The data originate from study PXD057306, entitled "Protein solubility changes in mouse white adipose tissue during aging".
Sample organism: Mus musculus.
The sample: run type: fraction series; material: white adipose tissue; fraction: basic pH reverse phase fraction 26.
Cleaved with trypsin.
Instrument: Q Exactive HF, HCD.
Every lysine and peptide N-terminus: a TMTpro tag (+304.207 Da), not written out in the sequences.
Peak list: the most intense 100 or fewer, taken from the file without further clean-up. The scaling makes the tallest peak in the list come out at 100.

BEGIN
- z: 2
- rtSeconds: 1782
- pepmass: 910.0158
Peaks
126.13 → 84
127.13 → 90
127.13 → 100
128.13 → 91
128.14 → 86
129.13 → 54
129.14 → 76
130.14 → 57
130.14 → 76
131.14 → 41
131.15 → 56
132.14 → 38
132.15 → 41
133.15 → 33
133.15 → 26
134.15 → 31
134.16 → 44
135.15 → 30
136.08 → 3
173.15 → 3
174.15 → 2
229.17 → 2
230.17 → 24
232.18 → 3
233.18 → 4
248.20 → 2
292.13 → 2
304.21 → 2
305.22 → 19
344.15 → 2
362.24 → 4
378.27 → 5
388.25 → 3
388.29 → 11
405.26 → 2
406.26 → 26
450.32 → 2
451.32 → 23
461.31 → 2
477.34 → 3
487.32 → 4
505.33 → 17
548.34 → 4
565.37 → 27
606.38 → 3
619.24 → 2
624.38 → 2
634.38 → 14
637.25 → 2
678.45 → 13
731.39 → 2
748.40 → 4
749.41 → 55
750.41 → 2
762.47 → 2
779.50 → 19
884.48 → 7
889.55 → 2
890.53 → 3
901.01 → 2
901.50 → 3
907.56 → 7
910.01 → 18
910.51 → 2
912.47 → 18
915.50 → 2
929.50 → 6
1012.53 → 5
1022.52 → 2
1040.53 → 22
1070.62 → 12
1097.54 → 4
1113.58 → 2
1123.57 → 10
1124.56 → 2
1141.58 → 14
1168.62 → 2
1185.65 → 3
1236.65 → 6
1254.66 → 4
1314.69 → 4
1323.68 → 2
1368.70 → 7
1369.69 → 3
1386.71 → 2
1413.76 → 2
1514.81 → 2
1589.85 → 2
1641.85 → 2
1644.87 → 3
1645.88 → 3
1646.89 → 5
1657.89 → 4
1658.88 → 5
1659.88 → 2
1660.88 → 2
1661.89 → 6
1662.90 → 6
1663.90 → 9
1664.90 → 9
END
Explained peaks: [(127.13, "reporter"), (128.13, "reporter"), (127.13, "reporter"), (128.14, "reporter"), (126.13, "reporter"), (130.14, "reporter"), (129.14, "reporter"), (130.14, "reporter"), (131.15, "reporter"), (749.41, "b4"), (129.13, "reporter"), (134.16, "reporter"), (132.15, "reporter"), (131.14, "reporter"), (132.14, "reporter"), (133.15, "reporter"), (134.15, "reporter"), (135.15, "reporter"), (565.37, "y2"), (133.15, "reporter"), (406.26, "b1"), (451.32, "y1"), (1040.53, "b6"), (779.50, "y4"), (305.22, "cleaved tag"), (910.01, "prec²⁺"), (912.47, "b5"), (505.33, "b2"), (634.38, "b3"), (1141.58, "b7"), (678.45, "y3"), (1070.62, "y6"), (1123.57, "b7-H2O"), (1368.70, "b9"), (907.56, "y5"), (884.48, "a5"), (1236.65, "b8-H2O"), (378.27, "a1"), (1012.53, "a6"), (487.32, "b2-H2O"), (548.34, "y2-NH3"), (1254.66, "b8"), (1314.69, "y8"), (477.34, "a2"), (901.50, "prec-NH3²⁺"), (1185.65, "y7"), (890.53, "y5-NH3"), (606.38, "a3"), (136.08, "imm(Y)"), (1113.58, "a7"), (731.39, "b4-H2O"), (901.01, "prec-H2O²⁺"), (292.13, "YQ internal"), (1413.76, "y9"), (750.41, "b4+i"), (1168.62, "y7-NH3"), (344.15, "VED internal"), (1022.52, "b6-H2O"), (889.55, "y5-H2O"), (762.47, "y4-NH3"), (910.51, "prec²⁺+i")]
Assignment: TVEDYQTLNK
ID confidence: firm
Calculated mass: 1818.0020 Da
Matched intensity: 90%
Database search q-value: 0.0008
Source protein: GDH/6PGL endoplasmic bifunctional protein (H6pd, Q8CFX1)
Residues the ladder does not order: none